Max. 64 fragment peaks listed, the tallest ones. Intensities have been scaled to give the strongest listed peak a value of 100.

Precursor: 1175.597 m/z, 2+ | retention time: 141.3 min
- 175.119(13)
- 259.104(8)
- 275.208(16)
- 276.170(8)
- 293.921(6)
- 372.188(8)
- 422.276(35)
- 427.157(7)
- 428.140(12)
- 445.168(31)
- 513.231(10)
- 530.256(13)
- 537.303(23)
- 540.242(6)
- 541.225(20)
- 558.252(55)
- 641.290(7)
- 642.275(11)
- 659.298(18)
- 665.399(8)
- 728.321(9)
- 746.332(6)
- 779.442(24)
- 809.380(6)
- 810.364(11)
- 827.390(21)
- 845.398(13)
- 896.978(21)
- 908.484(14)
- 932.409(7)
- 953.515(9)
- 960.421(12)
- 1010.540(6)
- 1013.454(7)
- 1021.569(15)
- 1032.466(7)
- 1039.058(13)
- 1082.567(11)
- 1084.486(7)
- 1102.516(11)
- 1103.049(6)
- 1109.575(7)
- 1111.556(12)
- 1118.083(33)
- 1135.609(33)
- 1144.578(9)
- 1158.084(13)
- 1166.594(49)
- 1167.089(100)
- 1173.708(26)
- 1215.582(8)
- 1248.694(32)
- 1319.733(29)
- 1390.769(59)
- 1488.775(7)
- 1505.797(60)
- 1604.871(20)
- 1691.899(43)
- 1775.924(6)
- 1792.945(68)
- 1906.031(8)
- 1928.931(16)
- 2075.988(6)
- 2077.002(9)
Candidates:
1. DASGNITSVDAALNLENKDFKK	99%
Mods: none
Chemical formula: C100H164N28O37
Explained intensity: 89%
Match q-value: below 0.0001
From protein: Bifunctional glutamate/proline--tRNA ligase (GluProRS, P28668)
Protein positions: 588-609
Species: Drosophila melanogaster
Stretches of unproven order: none
Ion assignments: 275.208: y2, 422.276: y3, 537.303: y4, 665.399: y5, 779.442: y6, 908.484: y7, 1021.569: y8, 1135.609: y9, 1248.694: y10, 1319.733: y11, 1390.769: y12, 1505.797: y13, 1604.871: y14, 1691.899: y15, 1792.945: y16, 896.978: y16 2+, 1906.031: y17, 953.515: y17 2+, 1010.540: y18 2+, 1039.058: y19 2+, 1082.567: y20 2+, 1118.083: y21 2+, 445.168: b5, 558.252: b6, 659.298: b7, 746.332: b8, 845.398: b9, 960.421: b10, 1215.582: b13, 1928.931: b19, 2075.988: b20, 1488.775: y13-NH3, 1775.924: y16-NH3, 1109.575: y21-NH3 2+, 427.157: b5-H2O, 428.140: b5-NH3, 540.242: b6-H2O, 541.225: b6-NH3, 641.290: b7-H2O, 642.275: b7-NH3, 728.321: b8-H2O, 827.390: b9-H2O, 1013.454: b11-H2O, 1084.486: b12-H2O, 530.256: a6, 1166.594: p-H2O 2+, 1167.089: p-NH3 2+, 259.104: int. SGN, 276.170: int. FK, 372.188: int. ENK, 2077.002: b20 iso1

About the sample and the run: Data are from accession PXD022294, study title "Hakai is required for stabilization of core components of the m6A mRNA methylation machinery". The sample under study is from Drosophila melanogaster. The sample: strain: S2R+; material: cells; genotype: control knockdown (lacZ dsRNA). Digestion of the proteins employed trypsin. Mass spectrometer Q Exactive Plus, fragmentation HCD.